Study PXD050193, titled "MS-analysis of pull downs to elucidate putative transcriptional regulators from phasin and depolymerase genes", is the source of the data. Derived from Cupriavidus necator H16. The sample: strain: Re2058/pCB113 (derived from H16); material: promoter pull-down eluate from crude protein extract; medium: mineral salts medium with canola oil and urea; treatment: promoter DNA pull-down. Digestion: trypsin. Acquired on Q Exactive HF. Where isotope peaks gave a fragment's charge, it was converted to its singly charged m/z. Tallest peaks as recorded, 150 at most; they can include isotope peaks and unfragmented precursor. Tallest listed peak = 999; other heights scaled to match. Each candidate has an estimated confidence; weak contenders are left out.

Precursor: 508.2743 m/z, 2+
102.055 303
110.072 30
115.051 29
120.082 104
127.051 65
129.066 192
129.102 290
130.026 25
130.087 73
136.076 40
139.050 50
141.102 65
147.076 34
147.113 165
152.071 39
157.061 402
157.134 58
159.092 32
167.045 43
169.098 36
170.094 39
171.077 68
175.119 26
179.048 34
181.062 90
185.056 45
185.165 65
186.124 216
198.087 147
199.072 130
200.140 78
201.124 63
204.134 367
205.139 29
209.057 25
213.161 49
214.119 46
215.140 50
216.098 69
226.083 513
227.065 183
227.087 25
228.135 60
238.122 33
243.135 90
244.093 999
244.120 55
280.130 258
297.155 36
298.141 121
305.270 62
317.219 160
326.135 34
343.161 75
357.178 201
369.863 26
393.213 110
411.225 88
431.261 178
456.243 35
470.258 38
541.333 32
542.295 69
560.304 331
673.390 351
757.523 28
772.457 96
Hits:
  [+42.0106]-SNVIENLGK 0.99
Mods: acetylation on the N-terminus
Elemental formula: C43H74N12O16
Precursor mass error: -0.5 ppm
Explained intensity: 65%
Bond coverage: 7 of 8
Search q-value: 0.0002
Species: Cupriavidus necator
Precursor neutral mass: 1014.534 Da
Order not fixed by the main ion series: S1-N2
Peak identities: a1 at 102.055, y1-H2O at 129.102, y1-NH3 at 130.087, y1 at 147.113, internal-VI-CO at 185.165, y2-H2O at 186.124, internal-NL-CO at 200.140, y2 at 204.134, y2 M+1 at 205.139, internal-VI at 213.161, internal-NV at 214.119, internal-IE-CO at 215.140, a2 at 216.098, b2-H2O at 226.083, b2-NH3 at 227.065, b2-H2O M+1 at 227.087, internal-NL at 228.135, internal-IE at 243.135, b2 at 244.093, y3 at 317.219, b3-NH3 at 326.135, b3 at 343.161, internal-IEN at 357.178, y4 at 431.261, b4 at 456.243, internal-IENL at 470.258, y5-H2O at 542.295, y5 at 560.304, y6 at 673.390, y7 at 772.457